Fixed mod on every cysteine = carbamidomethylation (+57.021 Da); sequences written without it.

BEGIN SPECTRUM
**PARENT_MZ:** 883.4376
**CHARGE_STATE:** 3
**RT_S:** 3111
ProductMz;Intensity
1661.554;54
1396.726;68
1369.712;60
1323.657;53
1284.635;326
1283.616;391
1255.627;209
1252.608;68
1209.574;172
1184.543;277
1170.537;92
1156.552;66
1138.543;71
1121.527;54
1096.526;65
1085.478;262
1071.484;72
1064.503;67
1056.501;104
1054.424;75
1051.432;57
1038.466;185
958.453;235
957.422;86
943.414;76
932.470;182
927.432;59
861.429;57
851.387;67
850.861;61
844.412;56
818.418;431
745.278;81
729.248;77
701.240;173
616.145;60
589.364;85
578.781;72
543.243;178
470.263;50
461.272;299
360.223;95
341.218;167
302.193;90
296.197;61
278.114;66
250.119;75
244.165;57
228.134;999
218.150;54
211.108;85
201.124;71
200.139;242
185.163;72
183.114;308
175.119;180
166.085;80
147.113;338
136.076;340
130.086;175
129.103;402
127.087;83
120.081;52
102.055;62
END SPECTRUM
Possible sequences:
  LNLEDNDRDVVINYNNDK(carb)TNVK 0.60
Precursor neutral mass: 2647.291 Da
Annotation: E immonium (102.055); y1-H2O (129.103); y1-NH3 (130.086); Y immonium (136.076); y1 (147.113); a2 (200.139); b2-NH3 (211.108); b2 (228.134); internal NY-CO (250.119); internal NY (278.114); b3 (341.218); y3 (360.223); y4 (461.272); b4 (470.263); b9++ (543.243); y7-NH3 (844.412); y7 (861.429); y8-NH3 (958.453); b9 (1085.478); y9-NH3 (1121.527); y9 (1138.543); a10 (1156.552); b10 (1184.543); y10 (1252.608); a11 (1255.627); b11 (1283.616); b12 (1396.726)

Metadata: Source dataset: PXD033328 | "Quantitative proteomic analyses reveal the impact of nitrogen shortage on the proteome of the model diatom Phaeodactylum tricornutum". Source species: Phaeodactylum tricornutum. The study provides a reference proteome of the model diatom Phaeodactylum tricornutum under nitrogen shortage. Cells were grown for 7 days in triplicate flasks in nitrogen-rich (10N10P) or nitrate-free (00N10P) artificial seawater medium, and proteomes were compared by label-free quantitative proteomics. Sample conditions: strain: Pt1 CCMP2561; material: cells; time: 7 days. Digestion: trypsin. These are HCD spectra acquired on Q Exactive HF.